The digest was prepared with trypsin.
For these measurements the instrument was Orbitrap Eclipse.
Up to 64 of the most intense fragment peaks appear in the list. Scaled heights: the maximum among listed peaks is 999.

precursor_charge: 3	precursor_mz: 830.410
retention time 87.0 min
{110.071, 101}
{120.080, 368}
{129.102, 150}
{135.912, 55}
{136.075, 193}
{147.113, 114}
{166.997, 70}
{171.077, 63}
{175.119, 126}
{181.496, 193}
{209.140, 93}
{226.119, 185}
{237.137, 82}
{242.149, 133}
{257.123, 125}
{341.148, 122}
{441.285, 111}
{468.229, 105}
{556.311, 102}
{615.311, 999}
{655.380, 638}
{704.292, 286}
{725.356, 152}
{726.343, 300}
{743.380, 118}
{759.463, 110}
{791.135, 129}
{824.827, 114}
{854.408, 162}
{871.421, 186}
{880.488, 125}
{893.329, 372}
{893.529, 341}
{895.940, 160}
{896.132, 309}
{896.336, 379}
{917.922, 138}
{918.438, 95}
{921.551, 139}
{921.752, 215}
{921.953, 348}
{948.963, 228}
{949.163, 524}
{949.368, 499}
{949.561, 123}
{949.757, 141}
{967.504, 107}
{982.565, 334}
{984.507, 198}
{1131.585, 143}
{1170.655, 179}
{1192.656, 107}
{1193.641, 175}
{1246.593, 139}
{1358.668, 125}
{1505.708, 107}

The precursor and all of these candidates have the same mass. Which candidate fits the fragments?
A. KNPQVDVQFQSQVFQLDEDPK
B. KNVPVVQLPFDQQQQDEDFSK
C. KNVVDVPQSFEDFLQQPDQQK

Best fit: C
For the b and y ions, the match counts are 1 for A, 1 for B and 15 for C.

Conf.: 0.90
Fragment matches: 147.113 is y1, 615.311 is y5, 743.380 is y6, 871.421 is y7, 984.507 is y8, 1131.585 is y9, 1246.593 is y10, 917.922 is y15++, 441.285 is b4, 556.311 is b5, 655.380 is b6, 880.488 is b8, 967.504 is b9, 1358.668 is b12, 1505.708 is b13, 129.102 is y1-H2O, 725.356 is y6-H2O, 726.343 is y6-NH3, 854.408 is y7-NH3, 226.119 is b2-NH3, 341.148 is int QPD, 704.292 is int PQSFED, 120.080 is imm(F)